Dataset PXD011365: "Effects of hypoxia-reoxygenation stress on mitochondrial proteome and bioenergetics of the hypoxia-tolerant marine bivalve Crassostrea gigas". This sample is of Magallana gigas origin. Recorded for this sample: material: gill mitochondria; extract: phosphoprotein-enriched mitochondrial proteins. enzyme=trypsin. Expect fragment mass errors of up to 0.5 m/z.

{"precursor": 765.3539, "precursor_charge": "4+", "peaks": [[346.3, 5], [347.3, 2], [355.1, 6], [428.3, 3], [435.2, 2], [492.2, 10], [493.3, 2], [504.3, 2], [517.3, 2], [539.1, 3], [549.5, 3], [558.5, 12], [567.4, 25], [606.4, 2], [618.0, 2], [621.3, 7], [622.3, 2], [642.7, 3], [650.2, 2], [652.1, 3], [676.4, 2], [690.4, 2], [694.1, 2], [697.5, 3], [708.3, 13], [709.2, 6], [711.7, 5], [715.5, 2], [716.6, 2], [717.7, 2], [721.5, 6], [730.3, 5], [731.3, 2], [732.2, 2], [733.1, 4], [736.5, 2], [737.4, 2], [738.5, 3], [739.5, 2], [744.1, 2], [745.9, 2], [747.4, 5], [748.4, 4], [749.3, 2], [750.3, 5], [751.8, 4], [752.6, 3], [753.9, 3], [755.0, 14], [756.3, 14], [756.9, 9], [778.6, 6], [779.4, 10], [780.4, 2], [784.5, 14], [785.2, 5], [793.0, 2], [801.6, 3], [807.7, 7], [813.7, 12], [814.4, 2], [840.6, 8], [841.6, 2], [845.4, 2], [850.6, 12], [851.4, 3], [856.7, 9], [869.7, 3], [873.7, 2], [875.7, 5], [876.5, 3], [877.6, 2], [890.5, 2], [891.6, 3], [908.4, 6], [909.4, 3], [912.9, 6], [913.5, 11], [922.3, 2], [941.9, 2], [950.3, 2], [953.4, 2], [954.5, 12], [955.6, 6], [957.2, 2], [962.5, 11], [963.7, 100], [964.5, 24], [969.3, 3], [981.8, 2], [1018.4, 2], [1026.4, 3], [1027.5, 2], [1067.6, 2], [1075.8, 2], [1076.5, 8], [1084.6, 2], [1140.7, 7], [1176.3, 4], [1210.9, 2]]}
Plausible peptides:
  RLDLPEGYDGWQAHDATPQEASEGIM(+15.99)R (0.99)
PTMs: oxidation on M26 | Elemental formula: C130H196N38O46S | Bond coverage: 6 of 26 | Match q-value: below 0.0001 | Residues whose order the peaks leave open: R1-T17, P18-Q19, E20-A21, I25-R27
Peaks accounted for: 435.2 (y3), 492.2 (y4), 621.3 (y5), 708.3 (y6), 908.4 (y8), 963.7 (b17²⁺), 784.5 (b21³⁺), 813.7 (b22³⁺), 856.7 (b23³⁺), 954.5 (b17-H2O²⁺), 567.4 (y10²⁺ or a5), 779.4 (y7 or y14²⁺), 493.3 (y4 13C), 622.3 (y5 13C), 709.2 (y6 13C), 909.4 (y8 13C)